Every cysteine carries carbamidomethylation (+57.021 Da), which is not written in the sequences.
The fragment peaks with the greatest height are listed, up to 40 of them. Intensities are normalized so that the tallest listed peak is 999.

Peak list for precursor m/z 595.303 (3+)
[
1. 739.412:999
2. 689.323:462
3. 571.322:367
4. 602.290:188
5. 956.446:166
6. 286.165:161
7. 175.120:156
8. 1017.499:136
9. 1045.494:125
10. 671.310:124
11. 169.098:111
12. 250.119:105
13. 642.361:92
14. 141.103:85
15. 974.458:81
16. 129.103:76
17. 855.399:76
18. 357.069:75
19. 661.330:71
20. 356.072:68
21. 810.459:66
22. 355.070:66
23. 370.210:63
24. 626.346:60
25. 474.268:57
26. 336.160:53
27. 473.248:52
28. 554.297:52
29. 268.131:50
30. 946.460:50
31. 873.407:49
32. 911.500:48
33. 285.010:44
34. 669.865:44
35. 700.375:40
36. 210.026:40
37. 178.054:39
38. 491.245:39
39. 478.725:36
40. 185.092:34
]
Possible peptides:
1. RSTQESPSTAPAPALDR - 99%
PTMs: none
Calculated mass: 1782.8860 Da
Explained intensity: 83%
Precursor neutral mass: 1782.887 Da
Order not shown by the fragments: R1-Q4, P7-S8, A14-D16
What each peak is:
175.120  y1
474.268  y4
571.322  y5
286.165  y5^2
642.361  y6
739.412  y7
370.210  y7^2
911.500  y9
473.248  b4
602.290  b5
689.323  b6
873.407  b8
974.458  b9
1045.494  b10
554.297  y5-NH3
671.310  b6-H2O
336.160  b6-H2O^2
855.399  b8-H2O
956.446  b9-H2O
478.725  b9-H2O^2
661.330  a6
946.460  a9
1017.499  a10
141.103  internal AP-CO
169.098  internal AP
185.092  internal SP

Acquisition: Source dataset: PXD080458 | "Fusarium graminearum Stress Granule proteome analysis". Sample origin: Fusarium graminearum. The sample: extract: stress granule-enriched fraction. Proteolysis: trypsin. The data come from Q Exactive.